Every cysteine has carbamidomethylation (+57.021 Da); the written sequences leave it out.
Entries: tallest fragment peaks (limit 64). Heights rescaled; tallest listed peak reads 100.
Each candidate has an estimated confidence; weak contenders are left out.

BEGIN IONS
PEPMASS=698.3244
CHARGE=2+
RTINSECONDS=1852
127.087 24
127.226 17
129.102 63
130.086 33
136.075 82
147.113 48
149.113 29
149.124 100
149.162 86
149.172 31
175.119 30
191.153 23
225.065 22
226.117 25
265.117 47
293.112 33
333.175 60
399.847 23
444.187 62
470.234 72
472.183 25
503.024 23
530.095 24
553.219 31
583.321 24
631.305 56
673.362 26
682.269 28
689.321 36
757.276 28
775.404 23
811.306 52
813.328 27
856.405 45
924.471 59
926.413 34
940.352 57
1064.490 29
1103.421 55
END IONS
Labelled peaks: y1 147.113, y3 333.175, y4 470.234, y5 583.321, y8 924.471, b5 472.183, b8 813.328, b9 926.413, y1-H2O 129.102, y1-NH3 130.086, a2 127.087, a5 444.187, p-H2O 2+ 689.321, Imm-Y 136.075
Ranked matches:
1. GPN[Ammonia-loss]GYGFHLHGEK (very weak, 35%)
Neutral mass: 1394.634 Da

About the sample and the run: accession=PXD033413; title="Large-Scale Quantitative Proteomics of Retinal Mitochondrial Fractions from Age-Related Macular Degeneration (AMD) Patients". Organism: Homo sapiens. Sample conditions: material: retinal pigment epithelium, organelle-enriched fraction; clinical group: no AMD (Minnesota Grading System stage 1). Digestion of the proteins employed trypsin. The mass spectrometer used for acquisition was Orbitrap Fusion Lumos.